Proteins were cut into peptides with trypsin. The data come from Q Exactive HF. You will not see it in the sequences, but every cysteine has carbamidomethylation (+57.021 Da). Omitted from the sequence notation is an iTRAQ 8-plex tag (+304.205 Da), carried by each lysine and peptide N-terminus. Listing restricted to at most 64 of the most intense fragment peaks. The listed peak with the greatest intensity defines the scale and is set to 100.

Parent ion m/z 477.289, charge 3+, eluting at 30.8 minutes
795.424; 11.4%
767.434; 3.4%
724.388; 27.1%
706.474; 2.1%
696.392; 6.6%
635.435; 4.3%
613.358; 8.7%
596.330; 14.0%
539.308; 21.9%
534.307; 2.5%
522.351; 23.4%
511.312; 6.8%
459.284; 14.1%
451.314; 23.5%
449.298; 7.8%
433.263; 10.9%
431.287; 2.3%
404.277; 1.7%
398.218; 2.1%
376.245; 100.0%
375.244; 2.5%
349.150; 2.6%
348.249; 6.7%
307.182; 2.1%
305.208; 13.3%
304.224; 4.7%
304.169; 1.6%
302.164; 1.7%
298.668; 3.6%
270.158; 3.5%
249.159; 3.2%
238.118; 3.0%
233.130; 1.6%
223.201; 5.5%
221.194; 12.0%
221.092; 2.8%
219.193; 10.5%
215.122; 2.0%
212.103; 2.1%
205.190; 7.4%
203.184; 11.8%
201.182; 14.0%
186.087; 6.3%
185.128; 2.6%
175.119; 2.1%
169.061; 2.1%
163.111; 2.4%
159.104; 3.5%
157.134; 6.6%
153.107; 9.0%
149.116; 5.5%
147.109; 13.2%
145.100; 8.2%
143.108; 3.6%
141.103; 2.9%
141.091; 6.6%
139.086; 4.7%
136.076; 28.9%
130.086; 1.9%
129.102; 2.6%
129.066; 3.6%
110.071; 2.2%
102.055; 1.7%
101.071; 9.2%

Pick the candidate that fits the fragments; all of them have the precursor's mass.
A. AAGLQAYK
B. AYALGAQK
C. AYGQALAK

C: AYGQALAK.

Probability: 99%
Annotated peaks:
* 451.314 = y1
* 522.351 = y2
* 635.435 = y3
* 706.474 = y4
* 376.245 = b1
* 539.308 = b2
* 596.330 = b3
* 724.388 = b4
* 795.424 = b5
* 348.249 = a1
* 511.312 = a2
* 696.392 = a4
* 767.434 = a5
* 157.134 = AL-CO internal
* 185.128 = AL internal
* 186.087 = GQ internal
* 221.092 = YG internal
* 349.150 = YGQ internal
* 101.071 = imm Q
* 136.076 = imm Y
* 305.208 = tag ion